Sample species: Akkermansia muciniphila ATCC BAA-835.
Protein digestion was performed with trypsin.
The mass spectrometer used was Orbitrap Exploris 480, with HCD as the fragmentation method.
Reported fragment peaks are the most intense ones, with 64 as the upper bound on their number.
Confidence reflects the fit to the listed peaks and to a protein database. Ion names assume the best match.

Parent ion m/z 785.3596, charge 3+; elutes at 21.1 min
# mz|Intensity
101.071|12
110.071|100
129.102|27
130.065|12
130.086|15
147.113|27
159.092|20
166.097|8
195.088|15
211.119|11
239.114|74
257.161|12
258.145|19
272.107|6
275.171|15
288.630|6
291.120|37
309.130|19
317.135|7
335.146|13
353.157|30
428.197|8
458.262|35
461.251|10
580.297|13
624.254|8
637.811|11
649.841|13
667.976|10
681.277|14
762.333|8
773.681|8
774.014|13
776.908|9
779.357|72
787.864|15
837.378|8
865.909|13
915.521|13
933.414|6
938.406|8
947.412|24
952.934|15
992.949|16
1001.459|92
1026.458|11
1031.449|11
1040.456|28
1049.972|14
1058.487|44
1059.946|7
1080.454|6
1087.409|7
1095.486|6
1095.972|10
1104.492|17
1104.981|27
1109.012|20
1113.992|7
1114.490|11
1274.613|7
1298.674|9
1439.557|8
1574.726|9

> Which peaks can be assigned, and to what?
immonium Q 101.07; immonium H 110.07; y1-18 129.10; y1-17 130.09; y1 147.11; immonium W 159.09; a2 211.12; b2 239.11; y2-18 257.16; y2-17 258.15; internal-PC[+71.0371] 272.11; y2 275.17; b3-18 335.15; b3 353.16; internal-PC[+71.0371]GV 428.20; y7^2 458.26; y3 461.25; y9^2 580.30; b5 624.25; y10^2 637.81; y17^3 667.98; b6 681.28; b7-18 762.33; precursor-18^3 779.36; y13^2 787.86; y15^2 865.91; y7 915.52; b17-18^2 938.41; b17^2 947.41; y16^2 952.93; y17-17^2 992.95; y17^2 1001.46; b18-18^2 1031.45; b18^2 1040.46; y18-17^2 1049.97; y18^2 1058.49; b10 1080.45; b19-17^2 1095.97; y19^2 1109.01; y10 1274.61; b13 1439.56; y13 1574.73

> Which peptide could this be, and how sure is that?
HTNPC[+71.0371]GVGQDDEDLRNAWQK (0.90)